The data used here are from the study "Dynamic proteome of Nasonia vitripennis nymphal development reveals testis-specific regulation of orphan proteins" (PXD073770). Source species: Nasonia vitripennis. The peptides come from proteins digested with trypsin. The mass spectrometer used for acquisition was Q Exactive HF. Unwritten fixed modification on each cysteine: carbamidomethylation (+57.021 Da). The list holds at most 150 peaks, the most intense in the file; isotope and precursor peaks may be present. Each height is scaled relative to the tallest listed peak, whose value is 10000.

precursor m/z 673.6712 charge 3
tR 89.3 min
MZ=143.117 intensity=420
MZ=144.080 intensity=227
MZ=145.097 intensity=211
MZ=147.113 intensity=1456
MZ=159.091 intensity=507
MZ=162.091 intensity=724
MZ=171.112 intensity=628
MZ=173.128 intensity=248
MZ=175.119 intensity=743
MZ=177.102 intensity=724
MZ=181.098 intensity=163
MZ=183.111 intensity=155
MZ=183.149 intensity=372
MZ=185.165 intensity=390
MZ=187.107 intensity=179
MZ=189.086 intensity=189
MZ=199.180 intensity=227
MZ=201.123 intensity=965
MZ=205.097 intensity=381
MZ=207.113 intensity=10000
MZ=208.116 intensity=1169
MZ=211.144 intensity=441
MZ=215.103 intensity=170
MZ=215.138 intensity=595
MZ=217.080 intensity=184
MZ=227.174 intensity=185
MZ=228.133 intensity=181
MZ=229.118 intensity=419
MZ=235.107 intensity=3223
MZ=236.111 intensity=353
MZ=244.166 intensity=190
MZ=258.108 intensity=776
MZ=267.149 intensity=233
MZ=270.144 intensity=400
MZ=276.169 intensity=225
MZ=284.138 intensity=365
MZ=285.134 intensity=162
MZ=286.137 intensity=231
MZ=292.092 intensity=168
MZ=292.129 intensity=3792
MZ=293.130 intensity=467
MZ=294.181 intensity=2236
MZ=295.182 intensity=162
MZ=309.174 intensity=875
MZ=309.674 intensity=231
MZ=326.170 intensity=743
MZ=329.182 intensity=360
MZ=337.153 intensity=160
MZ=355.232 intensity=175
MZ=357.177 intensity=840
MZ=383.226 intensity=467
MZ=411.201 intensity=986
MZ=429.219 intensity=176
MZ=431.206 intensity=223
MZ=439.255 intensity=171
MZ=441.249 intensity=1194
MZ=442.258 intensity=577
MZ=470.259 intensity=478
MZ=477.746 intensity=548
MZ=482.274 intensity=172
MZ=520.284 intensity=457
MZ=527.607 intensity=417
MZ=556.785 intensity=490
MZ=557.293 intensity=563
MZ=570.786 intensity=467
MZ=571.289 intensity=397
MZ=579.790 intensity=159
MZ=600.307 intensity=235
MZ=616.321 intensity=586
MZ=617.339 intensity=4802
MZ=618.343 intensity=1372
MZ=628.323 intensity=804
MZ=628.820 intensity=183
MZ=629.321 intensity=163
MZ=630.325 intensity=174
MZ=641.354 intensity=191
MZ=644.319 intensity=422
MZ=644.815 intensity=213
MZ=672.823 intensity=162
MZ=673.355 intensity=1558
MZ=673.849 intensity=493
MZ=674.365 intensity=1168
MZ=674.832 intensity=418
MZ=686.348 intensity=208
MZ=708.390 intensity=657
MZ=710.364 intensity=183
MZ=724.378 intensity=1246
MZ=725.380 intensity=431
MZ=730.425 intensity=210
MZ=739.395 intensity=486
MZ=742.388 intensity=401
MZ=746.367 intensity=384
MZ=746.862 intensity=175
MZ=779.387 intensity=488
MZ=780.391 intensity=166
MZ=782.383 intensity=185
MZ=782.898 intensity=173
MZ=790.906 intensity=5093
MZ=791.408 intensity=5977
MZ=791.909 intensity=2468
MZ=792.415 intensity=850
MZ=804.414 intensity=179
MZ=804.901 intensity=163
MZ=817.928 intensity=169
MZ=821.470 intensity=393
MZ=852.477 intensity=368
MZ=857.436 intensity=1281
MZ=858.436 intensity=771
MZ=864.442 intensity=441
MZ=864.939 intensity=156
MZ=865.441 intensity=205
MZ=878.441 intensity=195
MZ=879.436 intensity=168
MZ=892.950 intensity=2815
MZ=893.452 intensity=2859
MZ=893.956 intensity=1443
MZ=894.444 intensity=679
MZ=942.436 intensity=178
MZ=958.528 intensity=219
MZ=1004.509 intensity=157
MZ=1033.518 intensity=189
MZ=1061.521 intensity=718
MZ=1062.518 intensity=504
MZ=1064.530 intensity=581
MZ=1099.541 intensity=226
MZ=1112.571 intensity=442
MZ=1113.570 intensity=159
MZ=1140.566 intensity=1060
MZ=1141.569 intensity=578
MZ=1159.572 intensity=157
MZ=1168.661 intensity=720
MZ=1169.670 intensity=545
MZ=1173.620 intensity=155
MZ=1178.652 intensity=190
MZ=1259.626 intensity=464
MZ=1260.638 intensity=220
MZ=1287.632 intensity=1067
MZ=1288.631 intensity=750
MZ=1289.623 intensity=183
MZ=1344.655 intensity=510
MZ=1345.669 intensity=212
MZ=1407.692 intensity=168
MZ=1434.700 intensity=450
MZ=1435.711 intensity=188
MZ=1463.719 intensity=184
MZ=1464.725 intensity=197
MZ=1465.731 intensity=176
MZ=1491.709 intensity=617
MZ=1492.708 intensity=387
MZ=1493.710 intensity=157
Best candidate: SFGFPLDRPMFPWFFK
Probability: 0.99
PTMs: none
Calculated monoisotopic mass: 2017.9913 Da
Precursor mass error: +0.2 ppm
Share of listed intensity explained: 53%
Cleavages seen: 9 of 15
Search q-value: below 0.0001
Measured neutral mass: 2017.992 Da
Ion assignments:
y1	147.113
immonium W	159.091
int(FG-28)	177.102
int(PL-28)	183.149
int(LD-28)	201.123
int(FG)	205.097
a2	207.113
a2 iso1	208.116
int(PL)	211.144
int(LD)	229.118
b2	235.107
b2 iso1	236.111
y2-18	276.169
int(PW)	284.138
b3	292.129
b3 iso1	293.130
y2	294.181
y2 iso1	295.182
int(PLD)	326.170
int(FPW)	431.206
y3	441.249
int(PLDR)	482.274
y9^2	628.323
y9^2 iso1	628.820
y9^2 iso2	629.321
int(PLDRPM)	710.364
y5	724.378
y5 iso1	725.380
y12^2	790.906
y12^2 iso1	791.408
y12^2 iso2	791.909
y12^2 iso3	792.415
y13^2	864.442
y13^2 iso1	864.939
y13^2 iso2	865.441
y14^2	892.950
y14^2 iso1	893.452
y14^2 iso2	893.956
y8	1099.541